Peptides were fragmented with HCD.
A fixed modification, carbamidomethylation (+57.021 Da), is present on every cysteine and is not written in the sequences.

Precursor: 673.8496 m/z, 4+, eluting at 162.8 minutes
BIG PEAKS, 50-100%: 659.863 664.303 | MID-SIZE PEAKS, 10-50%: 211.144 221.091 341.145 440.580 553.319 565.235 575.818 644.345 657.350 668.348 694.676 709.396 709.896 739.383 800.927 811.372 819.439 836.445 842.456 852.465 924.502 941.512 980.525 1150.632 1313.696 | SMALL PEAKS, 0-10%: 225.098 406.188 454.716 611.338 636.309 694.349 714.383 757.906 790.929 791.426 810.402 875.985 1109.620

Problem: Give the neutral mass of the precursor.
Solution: Applying (m/z − 1.00728) × 4 yields 2691.369 Da.

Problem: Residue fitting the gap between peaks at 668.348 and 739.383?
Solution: The match is alanine (A): gap 71.035, residue mass 71.037.

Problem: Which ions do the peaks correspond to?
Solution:
211.144 → internal-PL
221.091 → internal-YG
225.098 → b2
341.145 → internal-PDQ
406.188 → b7²⁺
454.716 → b8²⁺
553.319 → y4
565.235 → b5
575.818 → y10²⁺
636.309 → a6
657.350 → y11²⁺
664.303 → b6
668.348 → y5
739.383 → y6
800.927 → y14²⁺
811.372 → b7
836.445 → y15²⁺
852.465 → y7
941.512 → y17²⁺
980.525 → y8
1150.632 → y10
1313.696 → y11

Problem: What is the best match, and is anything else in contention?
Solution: SHPDQVFPLASSLYGIQIADHQLR (almost certain)